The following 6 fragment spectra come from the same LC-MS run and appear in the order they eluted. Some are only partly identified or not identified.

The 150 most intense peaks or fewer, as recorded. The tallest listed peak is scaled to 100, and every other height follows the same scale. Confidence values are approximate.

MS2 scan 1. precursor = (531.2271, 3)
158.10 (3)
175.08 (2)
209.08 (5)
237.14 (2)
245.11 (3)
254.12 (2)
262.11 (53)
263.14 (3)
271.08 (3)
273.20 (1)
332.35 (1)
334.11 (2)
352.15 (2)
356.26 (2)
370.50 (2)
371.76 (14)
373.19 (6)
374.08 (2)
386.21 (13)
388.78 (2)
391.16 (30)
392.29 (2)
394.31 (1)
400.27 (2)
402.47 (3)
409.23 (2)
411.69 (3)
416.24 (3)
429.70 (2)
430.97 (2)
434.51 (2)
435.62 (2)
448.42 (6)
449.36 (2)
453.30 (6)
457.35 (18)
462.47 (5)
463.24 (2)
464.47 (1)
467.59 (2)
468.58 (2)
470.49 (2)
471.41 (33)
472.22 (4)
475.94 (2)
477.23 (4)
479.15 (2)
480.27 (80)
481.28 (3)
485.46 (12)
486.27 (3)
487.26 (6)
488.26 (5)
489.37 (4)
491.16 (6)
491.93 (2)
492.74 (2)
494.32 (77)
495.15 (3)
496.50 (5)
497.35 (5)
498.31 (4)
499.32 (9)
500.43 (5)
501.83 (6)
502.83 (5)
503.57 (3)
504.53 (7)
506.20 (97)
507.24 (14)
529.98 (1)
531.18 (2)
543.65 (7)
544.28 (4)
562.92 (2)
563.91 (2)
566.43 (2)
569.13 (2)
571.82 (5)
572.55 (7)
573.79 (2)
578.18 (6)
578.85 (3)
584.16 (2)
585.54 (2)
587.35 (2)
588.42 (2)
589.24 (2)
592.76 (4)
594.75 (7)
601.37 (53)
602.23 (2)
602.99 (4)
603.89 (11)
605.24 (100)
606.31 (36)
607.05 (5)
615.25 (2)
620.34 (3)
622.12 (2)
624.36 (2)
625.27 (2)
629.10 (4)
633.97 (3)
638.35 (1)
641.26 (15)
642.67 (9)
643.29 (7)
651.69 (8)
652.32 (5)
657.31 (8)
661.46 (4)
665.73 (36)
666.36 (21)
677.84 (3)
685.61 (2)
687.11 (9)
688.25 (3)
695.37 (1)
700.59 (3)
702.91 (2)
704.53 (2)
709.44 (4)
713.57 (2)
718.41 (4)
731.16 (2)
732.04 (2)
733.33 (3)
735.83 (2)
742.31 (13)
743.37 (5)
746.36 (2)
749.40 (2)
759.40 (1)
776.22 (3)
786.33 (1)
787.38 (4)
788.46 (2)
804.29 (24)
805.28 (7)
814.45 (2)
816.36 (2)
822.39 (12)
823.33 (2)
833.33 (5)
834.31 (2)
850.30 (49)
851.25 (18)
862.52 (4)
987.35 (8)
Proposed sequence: NRDEGS(fo)YHVDESR, fairly high
Calculated monoisotopic mass: 1590.6659 Da | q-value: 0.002 | Measured neutral mass: 1590.659 Da
Peak assignments:
175.08: y1
262.11: y2
271.08: b2
371.76: y6 2+
373.19: y3-H2O
386.21: b3
391.16: y3
392.29: y3 M+1
494.32: b8 2+
506.20: y4
507.24: y4 M+1
601.37: b10 2+
603.89: y10 2+
605.24: y5
606.31: y5 M+1
665.73: b11 2+
687.11: b6
688.25: b6 M+1
742.31: y6
743.37: y6 M+1
850.30: b7
851.25: b7 M+1
987.35: b8

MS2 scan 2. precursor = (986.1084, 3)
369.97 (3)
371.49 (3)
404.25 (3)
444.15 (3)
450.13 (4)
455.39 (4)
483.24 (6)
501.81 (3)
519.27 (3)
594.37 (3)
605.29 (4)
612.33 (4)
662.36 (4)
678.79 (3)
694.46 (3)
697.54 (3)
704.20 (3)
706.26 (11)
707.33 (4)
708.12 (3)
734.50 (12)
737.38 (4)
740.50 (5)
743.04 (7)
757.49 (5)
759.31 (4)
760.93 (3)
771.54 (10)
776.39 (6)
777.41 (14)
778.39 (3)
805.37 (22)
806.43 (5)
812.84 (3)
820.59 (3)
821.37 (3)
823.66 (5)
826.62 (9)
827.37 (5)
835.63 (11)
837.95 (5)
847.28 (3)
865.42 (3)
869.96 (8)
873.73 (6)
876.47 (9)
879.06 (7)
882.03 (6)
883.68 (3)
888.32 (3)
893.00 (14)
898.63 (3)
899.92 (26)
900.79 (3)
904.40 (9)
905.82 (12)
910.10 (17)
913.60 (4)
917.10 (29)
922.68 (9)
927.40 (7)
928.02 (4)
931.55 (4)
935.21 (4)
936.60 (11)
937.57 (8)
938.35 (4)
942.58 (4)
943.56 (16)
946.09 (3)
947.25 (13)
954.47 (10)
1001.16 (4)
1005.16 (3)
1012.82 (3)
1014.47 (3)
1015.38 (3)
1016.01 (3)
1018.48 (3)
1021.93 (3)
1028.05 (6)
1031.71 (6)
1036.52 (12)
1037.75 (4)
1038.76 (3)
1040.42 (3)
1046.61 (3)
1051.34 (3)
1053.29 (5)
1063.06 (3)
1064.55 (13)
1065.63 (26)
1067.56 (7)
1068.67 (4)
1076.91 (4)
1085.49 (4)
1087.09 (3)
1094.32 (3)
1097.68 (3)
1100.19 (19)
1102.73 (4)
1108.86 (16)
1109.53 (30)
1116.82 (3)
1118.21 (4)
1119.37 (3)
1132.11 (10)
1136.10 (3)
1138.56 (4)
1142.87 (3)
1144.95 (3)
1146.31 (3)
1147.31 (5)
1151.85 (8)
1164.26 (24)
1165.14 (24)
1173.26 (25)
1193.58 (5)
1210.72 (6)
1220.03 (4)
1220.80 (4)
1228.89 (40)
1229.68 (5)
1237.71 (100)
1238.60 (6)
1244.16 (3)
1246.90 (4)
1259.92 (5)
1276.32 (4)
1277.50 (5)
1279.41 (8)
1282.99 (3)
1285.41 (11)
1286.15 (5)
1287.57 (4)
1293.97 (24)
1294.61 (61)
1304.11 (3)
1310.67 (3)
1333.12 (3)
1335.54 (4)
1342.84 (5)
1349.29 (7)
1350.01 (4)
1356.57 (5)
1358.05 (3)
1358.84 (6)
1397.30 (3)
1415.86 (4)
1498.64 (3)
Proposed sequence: GALQIEQSEESDQGKYEC(cam)VAT(fo)NSAGTR, low / GALQIEQSEESDQGKYEC(cam)VATNS(fo)AGTR, very low / GALQIEQSEESDQGKYEC(cam)VATNSAGT(fo)R, very low
The peaks do not settle the modification site.
Measured neutral mass: 2955.303 Da
Peak assignments (top candidate):
404.25: y4
605.29: y6
612.33: b6
734.50: y7
740.50: b7
771.54: y14 2+
805.37: y8
806.43: y8 M+1
826.62: y15-H2O 2+
835.63: y15 2+
893.00: y16 2+
904.40: y9
905.82: y24 3+
936.60: y17 2+
943.56: y25 3+
947.25: b17 2+
1064.55: y10
1065.63: y19 2+
1085.49: b10
1100.19: y20-H2O 2+
1108.86: y20 2+
1164.26: y21-H2O 2+
1173.26: y21 2+
1193.58: y11
1228.89: y22-H2O 2+
1237.71: y22 2+
1287.57: b12
1293.97: y23 2+
1356.57: y12

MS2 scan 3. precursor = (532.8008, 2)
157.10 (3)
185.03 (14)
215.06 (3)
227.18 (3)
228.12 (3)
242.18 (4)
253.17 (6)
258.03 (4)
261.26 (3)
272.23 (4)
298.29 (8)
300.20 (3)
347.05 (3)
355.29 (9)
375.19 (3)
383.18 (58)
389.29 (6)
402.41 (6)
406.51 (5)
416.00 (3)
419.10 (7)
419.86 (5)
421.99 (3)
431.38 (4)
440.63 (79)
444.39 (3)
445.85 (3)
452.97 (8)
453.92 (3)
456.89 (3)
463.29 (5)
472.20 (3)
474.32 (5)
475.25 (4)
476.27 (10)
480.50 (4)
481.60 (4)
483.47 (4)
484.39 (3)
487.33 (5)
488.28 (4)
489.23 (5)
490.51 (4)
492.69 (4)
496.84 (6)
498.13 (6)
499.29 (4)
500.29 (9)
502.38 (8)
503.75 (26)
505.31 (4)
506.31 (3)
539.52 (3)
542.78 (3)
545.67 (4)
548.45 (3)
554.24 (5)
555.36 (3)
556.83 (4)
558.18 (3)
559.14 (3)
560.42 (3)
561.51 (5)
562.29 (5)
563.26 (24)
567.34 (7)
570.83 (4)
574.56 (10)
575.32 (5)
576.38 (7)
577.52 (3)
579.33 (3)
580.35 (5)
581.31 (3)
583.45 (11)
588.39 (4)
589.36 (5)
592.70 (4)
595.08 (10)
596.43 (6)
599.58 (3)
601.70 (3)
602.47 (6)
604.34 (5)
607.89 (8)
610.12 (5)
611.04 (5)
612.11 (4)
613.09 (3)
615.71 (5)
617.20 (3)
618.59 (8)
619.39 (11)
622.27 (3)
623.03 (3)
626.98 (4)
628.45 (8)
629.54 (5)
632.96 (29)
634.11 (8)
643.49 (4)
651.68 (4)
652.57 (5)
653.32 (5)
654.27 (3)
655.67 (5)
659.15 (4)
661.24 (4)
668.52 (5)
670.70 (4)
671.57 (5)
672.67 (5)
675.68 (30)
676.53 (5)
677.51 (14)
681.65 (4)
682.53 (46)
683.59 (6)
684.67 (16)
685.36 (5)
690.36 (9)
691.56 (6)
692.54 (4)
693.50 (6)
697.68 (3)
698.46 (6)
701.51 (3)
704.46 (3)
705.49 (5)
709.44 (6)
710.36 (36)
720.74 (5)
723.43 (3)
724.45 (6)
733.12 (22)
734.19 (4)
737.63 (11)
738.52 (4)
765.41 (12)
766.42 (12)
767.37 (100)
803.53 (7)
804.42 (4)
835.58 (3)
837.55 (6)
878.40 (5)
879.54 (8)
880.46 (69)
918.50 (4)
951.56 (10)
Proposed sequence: LAIGFSTVQ(deam)K, high
Calculated monoisotopic mass: 1063.5914 Da | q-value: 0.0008 | Measured neutral mass: 1063.587 Da
Peak assignments:
157.10: a2
185.03: b2
298.29: b3
355.29: b4
375.19: y3
440.63: y8 2+
476.27: y4
502.38: b5
563.26: y5
589.36: b6
690.36: b7
710.36: y6
767.37: y7
880.46: y8
918.50: b9
951.56: y9

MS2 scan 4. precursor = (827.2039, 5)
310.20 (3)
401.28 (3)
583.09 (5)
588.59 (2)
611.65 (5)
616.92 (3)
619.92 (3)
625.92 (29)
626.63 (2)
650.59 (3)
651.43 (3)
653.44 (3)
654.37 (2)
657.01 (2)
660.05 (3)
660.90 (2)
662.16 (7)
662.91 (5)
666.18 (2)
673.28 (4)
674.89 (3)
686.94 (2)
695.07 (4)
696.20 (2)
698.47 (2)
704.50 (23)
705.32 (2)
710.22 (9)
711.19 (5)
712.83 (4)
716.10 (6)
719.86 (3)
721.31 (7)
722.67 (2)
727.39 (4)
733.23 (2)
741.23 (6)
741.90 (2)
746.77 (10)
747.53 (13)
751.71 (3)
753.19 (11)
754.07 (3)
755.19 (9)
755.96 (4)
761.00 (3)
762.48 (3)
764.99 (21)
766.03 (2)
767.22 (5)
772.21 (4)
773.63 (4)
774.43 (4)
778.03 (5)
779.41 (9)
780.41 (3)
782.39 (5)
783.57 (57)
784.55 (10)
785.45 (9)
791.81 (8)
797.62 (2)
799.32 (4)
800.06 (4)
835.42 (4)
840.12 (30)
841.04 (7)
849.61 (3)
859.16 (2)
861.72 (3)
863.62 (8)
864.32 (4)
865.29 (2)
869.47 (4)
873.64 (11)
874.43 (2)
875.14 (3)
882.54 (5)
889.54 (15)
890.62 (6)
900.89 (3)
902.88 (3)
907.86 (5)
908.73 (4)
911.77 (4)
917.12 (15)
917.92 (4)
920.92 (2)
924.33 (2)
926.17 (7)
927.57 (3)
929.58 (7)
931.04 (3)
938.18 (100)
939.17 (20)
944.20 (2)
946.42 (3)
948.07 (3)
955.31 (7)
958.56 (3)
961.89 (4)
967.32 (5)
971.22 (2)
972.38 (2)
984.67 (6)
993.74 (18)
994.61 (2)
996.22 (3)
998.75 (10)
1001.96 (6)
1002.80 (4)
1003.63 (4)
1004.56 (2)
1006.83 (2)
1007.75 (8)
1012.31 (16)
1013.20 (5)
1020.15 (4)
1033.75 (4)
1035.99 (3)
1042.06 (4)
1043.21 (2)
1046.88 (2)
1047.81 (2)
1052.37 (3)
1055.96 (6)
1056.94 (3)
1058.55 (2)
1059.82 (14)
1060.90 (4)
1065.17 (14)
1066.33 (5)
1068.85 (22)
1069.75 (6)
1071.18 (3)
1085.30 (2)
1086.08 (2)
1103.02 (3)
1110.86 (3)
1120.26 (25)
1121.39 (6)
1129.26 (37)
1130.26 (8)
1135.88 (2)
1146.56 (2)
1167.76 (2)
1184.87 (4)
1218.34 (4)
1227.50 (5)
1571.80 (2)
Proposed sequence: EC(cam)EIPHHVKPLPYYSYDQPVIGYC(cam)QAHQPLHINK as its M+1 isotope, fairly high
Calculated monoisotopic mass: 4129.9931 Da | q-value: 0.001 | Species: Mus musculus | Measured neutral mass: 4130.983 Da (M+1 peak)
Peak assignments:
704.50: y6-NH3 or b17-H2O 3+
753.19: b18 3+
755.19: y12 2+ or y19-H2O 3+
783.57: y13 2+
840.12: y14 2+
849.61: y7
873.64: b14-H2O 2+
889.54: y15 2+
917.12: b15-H2O 2+
938.18: y16 2+
1059.82: y18 2+
1065.17: b17 2+
1120.26: b18-H2O 2+
1129.26: b18 2+

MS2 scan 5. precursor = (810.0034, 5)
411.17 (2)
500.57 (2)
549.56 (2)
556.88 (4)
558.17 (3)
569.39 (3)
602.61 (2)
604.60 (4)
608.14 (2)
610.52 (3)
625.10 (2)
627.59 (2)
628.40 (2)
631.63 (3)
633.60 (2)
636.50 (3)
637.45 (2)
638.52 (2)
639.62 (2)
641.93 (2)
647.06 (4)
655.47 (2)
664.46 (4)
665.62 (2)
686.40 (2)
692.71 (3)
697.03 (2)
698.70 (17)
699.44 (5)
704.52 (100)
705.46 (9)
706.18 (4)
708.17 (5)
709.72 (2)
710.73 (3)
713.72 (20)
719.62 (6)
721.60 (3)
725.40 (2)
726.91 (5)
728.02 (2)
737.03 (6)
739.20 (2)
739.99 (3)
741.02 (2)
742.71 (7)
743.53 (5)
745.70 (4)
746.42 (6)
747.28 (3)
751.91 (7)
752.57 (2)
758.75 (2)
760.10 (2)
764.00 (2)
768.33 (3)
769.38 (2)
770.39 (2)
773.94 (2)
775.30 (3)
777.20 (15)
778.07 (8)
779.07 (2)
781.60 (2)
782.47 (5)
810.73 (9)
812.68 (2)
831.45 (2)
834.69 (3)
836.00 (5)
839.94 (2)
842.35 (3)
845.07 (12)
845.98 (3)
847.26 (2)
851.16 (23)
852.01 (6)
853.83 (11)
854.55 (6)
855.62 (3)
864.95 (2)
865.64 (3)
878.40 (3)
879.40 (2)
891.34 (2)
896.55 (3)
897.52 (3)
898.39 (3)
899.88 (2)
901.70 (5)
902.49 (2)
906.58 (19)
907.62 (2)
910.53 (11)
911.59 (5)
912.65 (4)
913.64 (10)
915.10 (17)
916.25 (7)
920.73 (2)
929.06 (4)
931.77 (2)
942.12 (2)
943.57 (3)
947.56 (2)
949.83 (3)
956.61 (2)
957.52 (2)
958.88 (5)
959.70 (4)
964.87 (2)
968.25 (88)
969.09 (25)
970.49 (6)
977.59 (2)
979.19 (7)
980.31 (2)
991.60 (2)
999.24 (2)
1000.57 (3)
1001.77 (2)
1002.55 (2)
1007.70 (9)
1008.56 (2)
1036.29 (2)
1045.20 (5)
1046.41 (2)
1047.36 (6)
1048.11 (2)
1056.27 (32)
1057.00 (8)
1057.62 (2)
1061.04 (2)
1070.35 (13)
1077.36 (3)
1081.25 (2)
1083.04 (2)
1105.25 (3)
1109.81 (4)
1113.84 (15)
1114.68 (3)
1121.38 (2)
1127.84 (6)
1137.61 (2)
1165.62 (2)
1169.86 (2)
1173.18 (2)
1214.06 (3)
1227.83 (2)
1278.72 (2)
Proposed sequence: LKANDSLKLSQEYESIDPGQQFTWEHSNLEANKPK as its M+1 isotope, fairly high
Calculated monoisotopic mass: 4043.9865 Da | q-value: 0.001 | Measured neutral mass: 4044.981 Da (M+1 peak)
Peak assignments:
704.52: y18 3+
851.16: y14 2+
910.53: b16 2+
913.64: y8
915.10: y15 2+
968.25: b17 2+
1000.57: y9
1007.70: y17 2+ or b18-H2O 2+
1056.27: y18 2+
1113.84: y19 2+

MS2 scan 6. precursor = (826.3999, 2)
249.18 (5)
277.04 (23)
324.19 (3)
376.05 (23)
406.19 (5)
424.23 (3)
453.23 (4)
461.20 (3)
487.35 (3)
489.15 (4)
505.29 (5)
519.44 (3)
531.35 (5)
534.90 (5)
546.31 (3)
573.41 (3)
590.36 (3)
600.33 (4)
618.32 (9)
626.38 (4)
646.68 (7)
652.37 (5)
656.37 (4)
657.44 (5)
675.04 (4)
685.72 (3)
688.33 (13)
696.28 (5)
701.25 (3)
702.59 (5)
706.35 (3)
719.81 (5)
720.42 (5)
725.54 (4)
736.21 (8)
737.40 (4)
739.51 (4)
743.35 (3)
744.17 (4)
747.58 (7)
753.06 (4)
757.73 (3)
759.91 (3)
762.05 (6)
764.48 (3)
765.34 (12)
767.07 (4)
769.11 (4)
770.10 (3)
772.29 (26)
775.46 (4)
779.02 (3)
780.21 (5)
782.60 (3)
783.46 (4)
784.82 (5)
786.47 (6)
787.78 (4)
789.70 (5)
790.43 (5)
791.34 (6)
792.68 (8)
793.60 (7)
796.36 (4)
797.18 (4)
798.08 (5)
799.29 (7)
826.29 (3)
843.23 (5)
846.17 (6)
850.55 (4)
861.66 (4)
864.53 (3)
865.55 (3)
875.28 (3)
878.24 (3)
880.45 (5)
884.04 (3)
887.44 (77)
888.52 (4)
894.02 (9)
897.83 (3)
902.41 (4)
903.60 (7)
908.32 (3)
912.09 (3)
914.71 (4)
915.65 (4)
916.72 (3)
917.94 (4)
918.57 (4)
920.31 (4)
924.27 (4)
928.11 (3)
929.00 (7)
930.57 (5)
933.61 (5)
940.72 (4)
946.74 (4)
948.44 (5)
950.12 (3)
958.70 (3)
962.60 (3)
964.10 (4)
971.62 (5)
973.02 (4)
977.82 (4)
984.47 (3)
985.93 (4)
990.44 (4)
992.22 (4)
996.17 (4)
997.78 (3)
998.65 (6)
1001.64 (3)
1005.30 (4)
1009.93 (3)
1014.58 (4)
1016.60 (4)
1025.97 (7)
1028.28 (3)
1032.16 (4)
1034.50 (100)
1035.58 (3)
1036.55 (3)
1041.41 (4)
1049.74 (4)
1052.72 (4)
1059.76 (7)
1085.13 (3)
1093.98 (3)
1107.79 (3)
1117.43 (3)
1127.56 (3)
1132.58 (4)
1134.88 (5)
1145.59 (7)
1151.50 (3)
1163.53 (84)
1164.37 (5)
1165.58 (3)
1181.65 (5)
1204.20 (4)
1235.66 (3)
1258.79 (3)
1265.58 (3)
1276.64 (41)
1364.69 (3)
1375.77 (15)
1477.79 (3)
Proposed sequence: FEVIEFDDGS(-h2o)GSVLR, medium / FEVIEFDDGSGS(-h2o)VLR, very low / FEVIEFDD(-h2o)GSGSVLR, very low
The peaks do not settle the modification site.
Measured neutral mass: 1650.785 Da
Peak assignments (top candidate):
249.18: a2
277.04: b2
376.05: b3
531.35: y5
590.36: a5
618.32: b5
657.44: y7
688.33: y13 2+
765.34: b6
772.29: y8
880.45: b7
887.44: y9
888.52: y9 M+1
1034.50: y10
1035.58: y10 M+1
1163.53: y11
1164.37: y11 M+1
1265.58: b12
1276.64: y12
1364.69: b13
1375.77: y13

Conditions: The study's record names Mus musculus and Rattus norvegicus. Recorded for this sample: material: brain membrane fraction; treatment: affinity purification with anti-NRX1-3; method: Orbitrap Elite, CID top10. Enzyme: trypsin. The peptide ions were fragmented by CID. Expect fragment mass errors of up to 0.5 m/z.